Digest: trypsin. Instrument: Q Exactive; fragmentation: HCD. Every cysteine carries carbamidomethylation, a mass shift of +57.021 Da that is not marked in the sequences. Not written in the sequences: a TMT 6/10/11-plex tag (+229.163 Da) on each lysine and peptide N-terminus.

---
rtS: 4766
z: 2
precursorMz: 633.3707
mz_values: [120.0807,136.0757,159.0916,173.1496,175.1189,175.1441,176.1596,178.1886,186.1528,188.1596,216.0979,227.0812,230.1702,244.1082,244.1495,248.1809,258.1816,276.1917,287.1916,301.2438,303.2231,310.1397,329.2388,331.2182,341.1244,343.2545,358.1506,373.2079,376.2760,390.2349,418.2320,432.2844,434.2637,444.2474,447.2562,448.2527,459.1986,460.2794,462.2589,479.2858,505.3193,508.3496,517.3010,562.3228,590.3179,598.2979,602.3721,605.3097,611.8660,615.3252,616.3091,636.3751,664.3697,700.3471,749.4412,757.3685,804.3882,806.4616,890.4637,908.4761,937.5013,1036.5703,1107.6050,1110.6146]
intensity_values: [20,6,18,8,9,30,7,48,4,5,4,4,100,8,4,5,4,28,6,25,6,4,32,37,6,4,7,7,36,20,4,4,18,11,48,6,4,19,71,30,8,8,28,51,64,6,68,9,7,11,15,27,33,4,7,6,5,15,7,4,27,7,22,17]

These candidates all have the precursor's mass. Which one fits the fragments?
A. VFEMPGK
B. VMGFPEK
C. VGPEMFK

B, peptide VMGFPEK.

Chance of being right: 0.99
Identified fragments: [(376.28, "y1"), (505.32, "y2"), (602.37, "y3"), (749.44, "y4"), (806.46, "y5"), (937.50, "y6"), (329.24, "b1"), (460.28, "b2"), (517.30, "b3"), (664.37, "b4"), (890.46, "b6"), (301.24, "a1"), (432.28, "a2"), (636.38, "a4"), (120.08, "immonium F"), (230.17, "cleaved tag")]